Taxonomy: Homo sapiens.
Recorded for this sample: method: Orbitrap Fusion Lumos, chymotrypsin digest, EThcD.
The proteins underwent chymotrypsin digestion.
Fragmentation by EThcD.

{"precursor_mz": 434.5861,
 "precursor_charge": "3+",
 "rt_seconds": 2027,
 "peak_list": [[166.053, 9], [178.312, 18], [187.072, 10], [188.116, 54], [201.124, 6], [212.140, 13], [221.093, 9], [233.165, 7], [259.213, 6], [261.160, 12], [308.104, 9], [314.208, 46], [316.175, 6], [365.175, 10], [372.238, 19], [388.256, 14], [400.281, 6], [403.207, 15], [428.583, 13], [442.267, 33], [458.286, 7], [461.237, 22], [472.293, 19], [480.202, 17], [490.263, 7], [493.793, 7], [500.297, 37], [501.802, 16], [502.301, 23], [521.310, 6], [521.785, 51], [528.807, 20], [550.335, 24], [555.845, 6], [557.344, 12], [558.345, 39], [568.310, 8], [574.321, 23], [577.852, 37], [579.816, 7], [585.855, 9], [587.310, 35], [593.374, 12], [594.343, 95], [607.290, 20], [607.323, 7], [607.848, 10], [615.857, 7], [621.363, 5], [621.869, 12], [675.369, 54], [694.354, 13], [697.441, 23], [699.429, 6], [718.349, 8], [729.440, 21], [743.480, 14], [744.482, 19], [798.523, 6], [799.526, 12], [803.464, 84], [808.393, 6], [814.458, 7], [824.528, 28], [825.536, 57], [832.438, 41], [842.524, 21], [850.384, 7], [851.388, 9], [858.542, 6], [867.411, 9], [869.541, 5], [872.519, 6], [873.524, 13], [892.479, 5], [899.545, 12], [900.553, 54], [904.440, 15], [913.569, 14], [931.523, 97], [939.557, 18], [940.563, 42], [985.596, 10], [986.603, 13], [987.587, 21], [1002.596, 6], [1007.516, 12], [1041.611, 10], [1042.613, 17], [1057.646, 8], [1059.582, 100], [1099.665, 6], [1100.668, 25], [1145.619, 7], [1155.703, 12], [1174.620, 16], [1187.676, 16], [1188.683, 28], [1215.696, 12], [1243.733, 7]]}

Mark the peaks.
| m/z | ion |
|---|---|
| 388.26 | y3 |
| 858.54 | y7 |
| 458.29 | y8²⁺ |
| 1002.60 | y9 |
| 501.80 | y9²⁺ |
| 558.35 | y10²⁺ |
| 615.86 | y11²⁺ |
| 372.24 | z3 |
| 500.30 | z4 |
| 729.44 | z6 |
| 842.52 | z7 |
| 899.55 | z8 |
| 493.79 | z9²⁺ |
| 1099.67 | z10 |
| 550.34 | z10²⁺ |
| 607.85 | z11²⁺ |
| 187.07 | b2 |
| 521.79 | b10²⁺ |
| 461.24 | c5 |
| 574.32 | c6 |
| 675.37 | c7 |
| 803.46 | c8 |
| 931.52 | c9 |
| 1059.58 | c10 |
| 1187.68 | c11 |
| 594.34 | c11²⁺ |
| 900.55 | z8+H |
| 987.59 | z9+H |
| 1100.67 | z10+H |
| 1215.70 | z11+H |
| 316.18 | c3-H |
| 403.21 | c4-H |
| 428.58 | p-H2O³⁺ |
| 201.12 | int LS |

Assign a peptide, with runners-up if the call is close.
ADLSGITKQQKL
Confidence: 0.99

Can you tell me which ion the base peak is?
Peak m/z 1059.582 -> c10: the first 10 residues (ADLSGITKQQ), charge 1+.

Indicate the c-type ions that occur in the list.
c5, c6, c7, c8, c9, c10 and c11.

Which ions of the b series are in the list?
b2 and b10.

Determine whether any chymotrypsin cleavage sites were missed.
Total missed: 1 (after L3).